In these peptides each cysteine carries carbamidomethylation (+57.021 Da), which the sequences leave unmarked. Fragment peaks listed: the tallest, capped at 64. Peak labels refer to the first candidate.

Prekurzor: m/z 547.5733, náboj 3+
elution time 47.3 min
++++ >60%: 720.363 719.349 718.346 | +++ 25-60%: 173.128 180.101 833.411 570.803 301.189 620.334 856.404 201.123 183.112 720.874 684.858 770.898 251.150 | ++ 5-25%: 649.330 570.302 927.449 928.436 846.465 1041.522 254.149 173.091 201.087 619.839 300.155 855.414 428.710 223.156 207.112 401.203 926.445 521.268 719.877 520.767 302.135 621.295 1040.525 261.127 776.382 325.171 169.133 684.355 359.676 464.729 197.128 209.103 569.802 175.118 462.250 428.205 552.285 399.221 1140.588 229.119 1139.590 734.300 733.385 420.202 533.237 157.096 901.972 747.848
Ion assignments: 175.118 y_1 | 183.112 b_2-17 | 301.189 a_3 | 325.171 y_5^2 | 552.285 y_4 | 649.330 y_5 | 734.300 b_6
Candidate peptides:
  KAEEM(+15.99)EEEPFTER (highly likely)
Mods: oxidation on M5
Chemical formula: C68H105N17O28S
Monoisotopic mass: 1639.7036 Da
Precursor error: -3.3 ppm
Intensity explained: 10%
Bonds covered: 4 of 12
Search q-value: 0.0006
Stretches of unproven order: K1-E6, F10-E12
Likely interfering peptide: VTAEVVLAHPGGGSTSR, 3+, precursor 546.62. Ions: 201.123 b_2 | 401.203 b_4 | 621.295 y_7 | 718.346 y_8 | 926.445 y_10

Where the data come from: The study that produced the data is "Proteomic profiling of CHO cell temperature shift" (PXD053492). Sample organism: Cricetulus griseus. Conditions of this sample: strain: CHO-K1 (monoclonal antibody producing); material: cells; medium: SFM-II; treatment: temperature shift to 31 °C. Digested with trypsin. The instrument in this experiment was Orbitrap Eclipse; ions were fragmented by HCD.